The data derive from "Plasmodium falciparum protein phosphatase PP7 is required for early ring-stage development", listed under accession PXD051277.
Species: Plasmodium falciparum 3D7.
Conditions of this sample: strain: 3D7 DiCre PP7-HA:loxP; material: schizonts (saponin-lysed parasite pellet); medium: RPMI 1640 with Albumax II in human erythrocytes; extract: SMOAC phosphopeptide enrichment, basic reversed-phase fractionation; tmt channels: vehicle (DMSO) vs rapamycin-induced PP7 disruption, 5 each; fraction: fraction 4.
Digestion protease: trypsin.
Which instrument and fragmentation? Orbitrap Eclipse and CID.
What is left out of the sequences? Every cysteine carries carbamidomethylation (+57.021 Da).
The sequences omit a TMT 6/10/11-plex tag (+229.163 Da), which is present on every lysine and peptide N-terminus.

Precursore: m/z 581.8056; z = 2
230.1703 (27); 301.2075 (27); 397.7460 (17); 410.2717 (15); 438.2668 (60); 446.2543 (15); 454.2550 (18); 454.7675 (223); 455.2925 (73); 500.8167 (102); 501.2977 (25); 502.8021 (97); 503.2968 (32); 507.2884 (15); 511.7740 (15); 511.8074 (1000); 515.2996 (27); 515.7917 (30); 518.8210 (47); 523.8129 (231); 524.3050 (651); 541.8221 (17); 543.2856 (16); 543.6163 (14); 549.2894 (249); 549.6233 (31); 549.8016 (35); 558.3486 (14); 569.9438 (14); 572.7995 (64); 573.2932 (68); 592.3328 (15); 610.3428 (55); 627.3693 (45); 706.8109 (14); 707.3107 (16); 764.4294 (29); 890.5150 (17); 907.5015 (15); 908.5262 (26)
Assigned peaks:
m/z 230.1703: cleaved tag
m/z 301.2075: b1
m/z 410.2717: a2
m/z 438.2668: b2
m/z 507.2884: b3-H3PO4
m/z 558.3486: y4
m/z 572.7995: precursor-H2O²⁺
m/z 573.2932: precursor-NH3²⁺
m/z 627.3693: y5-H3PO4
m/z 764.4294: y6-H3PO4
m/z 890.5150: b6-H3PO4
Top hit: AHS(+79.97)LRNR
Probability: 90%
Modifications: phosphorylation on S3 | Theoretical neutral mass: 1161.5971 Da | Share of listed intensity explained: 11% | Source protein: Uncharacterized protein (PF3D7_1016000, Q8IJN6) | Residues: 107-113 | Taxon: Plasmodium falciparum | Observed mass: 1161.597 Da | Order not fixed by the main ion series: L4-R7